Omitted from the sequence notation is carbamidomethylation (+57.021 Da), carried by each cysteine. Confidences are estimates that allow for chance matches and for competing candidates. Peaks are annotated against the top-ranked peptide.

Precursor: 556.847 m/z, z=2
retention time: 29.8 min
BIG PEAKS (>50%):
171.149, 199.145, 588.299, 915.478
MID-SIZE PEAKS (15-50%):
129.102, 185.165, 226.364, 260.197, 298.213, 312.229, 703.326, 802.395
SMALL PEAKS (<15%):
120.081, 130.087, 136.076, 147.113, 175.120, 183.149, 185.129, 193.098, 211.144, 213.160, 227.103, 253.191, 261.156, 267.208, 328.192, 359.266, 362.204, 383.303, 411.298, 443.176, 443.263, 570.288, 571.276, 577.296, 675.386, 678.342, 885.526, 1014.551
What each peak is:
* 147.113 = y1+
* 675.386 = y6+
* 885.526 = y8+
* 443.263 = y8++
* 129.102 = y1-H2O+
* 130.087 = y1-NH3+
* 211.144 = b2-NH3+
Peptide matches:
#1 KVPIIVVGCK (confidence 0.90)
Share of listed intensity explained: 9% | Backbone bonds with an ion: 3 of 9 | From protein: Rho-related GTP-binding protein RhoD (RHOD, O00212) | Organism: Homo sapiens

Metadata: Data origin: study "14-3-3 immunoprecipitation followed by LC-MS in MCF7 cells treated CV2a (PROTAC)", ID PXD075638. Taxon: Homo sapiens. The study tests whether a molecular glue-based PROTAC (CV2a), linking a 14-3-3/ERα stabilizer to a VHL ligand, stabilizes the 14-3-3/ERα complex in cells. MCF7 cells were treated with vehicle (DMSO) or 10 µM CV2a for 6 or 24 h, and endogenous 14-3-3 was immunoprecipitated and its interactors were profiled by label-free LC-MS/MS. Recorded for this sample: strain: MCF7; material: cells; extract: pan-14-3-3 immunoprecipitation. Digested with trypsin. MS instrument: Orbitrap Exploris 480 | fragmentation: HCD.